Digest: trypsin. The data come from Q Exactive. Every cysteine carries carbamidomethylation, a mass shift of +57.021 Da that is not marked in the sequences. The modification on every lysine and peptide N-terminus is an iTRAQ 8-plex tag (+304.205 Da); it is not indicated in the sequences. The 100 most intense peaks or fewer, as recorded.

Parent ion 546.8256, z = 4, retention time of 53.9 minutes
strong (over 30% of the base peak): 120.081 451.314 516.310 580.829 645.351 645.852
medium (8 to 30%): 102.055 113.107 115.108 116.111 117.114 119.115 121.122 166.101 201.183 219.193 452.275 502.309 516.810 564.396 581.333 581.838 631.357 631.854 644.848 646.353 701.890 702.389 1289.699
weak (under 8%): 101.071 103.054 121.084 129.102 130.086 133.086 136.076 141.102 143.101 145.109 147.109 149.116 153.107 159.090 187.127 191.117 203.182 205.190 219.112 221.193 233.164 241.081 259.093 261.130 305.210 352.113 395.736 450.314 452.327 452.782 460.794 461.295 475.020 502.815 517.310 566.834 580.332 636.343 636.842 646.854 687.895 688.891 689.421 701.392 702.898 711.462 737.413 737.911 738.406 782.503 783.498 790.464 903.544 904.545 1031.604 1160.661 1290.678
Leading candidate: not identified
Observed mass: 2183.273 Da